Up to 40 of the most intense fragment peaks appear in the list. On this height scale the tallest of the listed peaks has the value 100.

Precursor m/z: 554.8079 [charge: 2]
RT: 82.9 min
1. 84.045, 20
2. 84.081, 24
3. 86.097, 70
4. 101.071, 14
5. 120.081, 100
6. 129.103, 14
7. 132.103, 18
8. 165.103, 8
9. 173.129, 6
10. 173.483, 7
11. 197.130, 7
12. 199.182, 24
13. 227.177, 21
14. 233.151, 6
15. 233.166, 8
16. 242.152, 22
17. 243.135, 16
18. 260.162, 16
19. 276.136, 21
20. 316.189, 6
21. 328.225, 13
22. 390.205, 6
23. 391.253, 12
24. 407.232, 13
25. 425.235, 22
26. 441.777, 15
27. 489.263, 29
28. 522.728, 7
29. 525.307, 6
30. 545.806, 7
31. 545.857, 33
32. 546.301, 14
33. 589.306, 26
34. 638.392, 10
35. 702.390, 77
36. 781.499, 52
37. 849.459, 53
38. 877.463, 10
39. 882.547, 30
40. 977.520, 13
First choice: KM[+15.9949]EALLFQL, probability 0.99
Modified residues: oxidation on M2
Formula: C51H85N11O14S
Mass error: +1.3 ppm
Bond coverage: 5 of 8
From protein: Protein timeless homolog (TIMELESS, Q9UNS1)
Observed mass: 1107.601 Da
Order not shown by the fragments: K1-M2, E3-L5
Explained peaks: 132.103 -> y1 | 260.162 -> y2 | 407.232 -> y3 | 276.136 -> b2 | 589.306 -> b5 | 702.390 -> b6 | 849.459 -> b7 | 425.235 -> b7++ | 977.520 -> b8 | 489.263 -> b8++ | 242.152 -> y2-H2O | 243.135 -> y2-NH3 | 390.205 -> y3-NH3 | 525.307 -> b5-CH4SO | 638.392 -> b6-CH4SO | 545.806 -> precursor-H2O++ | 546.301 -> precursor-NH3++ | 84.045 -> imm E-H2O | 84.081 -> imm K-NH3 | 86.097 -> imm L/I | 101.071 -> imm Q | 120.081 -> imm F
Likely co-fragmented peptide: LLTPVRLPSI, charge 2, m/z 554.86; its peaks: 227.177 -> b2 | 316.189 -> y3 | 328.225 -> b3 | 781.499 -> y7 | 882.547 -> y8

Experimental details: Organism: Homo sapiens. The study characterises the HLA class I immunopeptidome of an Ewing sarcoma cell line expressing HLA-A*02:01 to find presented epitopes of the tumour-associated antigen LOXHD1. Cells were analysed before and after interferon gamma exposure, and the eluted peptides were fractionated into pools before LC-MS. Sample conditions: run type: fraction series; strain: SK-N-MC expressing HLA-A*02:01; material: cells; health: Ewing sarcoma; treatment: interferon gamma; dose: 100 IU/mL; time: 24 h; extract: HLA class I peptides (bb7.2 immunoprecipitation); fraction: 10. Protease digestion: not performed. Instrument used: Orbitrap Fusion. Fragmentation used: HCD.